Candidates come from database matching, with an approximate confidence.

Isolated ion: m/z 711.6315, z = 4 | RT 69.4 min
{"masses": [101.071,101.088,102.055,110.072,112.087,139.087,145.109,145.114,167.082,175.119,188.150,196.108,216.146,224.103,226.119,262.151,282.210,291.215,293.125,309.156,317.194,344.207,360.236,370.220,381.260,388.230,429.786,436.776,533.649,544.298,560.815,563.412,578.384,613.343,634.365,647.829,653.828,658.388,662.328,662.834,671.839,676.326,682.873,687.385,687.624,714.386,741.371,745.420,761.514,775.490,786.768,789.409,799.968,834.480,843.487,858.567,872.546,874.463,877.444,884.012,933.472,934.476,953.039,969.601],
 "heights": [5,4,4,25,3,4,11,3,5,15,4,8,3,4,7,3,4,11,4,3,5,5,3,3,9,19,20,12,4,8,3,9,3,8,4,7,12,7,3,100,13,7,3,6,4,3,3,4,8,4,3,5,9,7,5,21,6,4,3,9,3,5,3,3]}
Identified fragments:
101.071	Q immonium
102.055	E immonium
110.072	H immonium
112.087	R-NH3 immonium
145.109	cleaved tag
188.150	a1+
216.146	b1+
282.210	y2++
291.215	y1+
317.194	b2+
360.236	a3+
370.220	b3-H2O+
381.260	y4++
388.230	b3+
429.786	y5++
533.649	y11+++
563.412	y2+
613.343	b5+
714.386	b6+
741.371	PMRQVE internal
761.514	y4+
799.968	y11++
834.480	y12-H3PO4++
858.567	y5+
874.463	y12-H2O++
884.012	y13-H3PO4++
969.601	y6-H2O+
Assignment: (+144.10)-ATAPQTQHVS(+79.97)PMRQVEPPTK(+144.10)K(+144.10)
Certainty: 99%
PTMs: an iTRAQ 4-plex tag on the N-terminus, phosphorylation on S10, an iTRAQ 4-plex tag on K20 and an iTRAQ 4-plex tag on K21
Elemental formula: C112[13C]9H204N34[15N]3O37PS
Intensity explained: 42%
Bonds covered: 10 of 20
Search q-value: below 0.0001
Species: Mus musculus
Measured neutral mass: 2842.497 Da

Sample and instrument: The origin of the sample is Mus musculus. Sample conditions: material: primary astrocytes; extract: singly phosphorylated peptides; fraction: 2. Digestion protease: trypsin. The measurements were made on Q Exactive.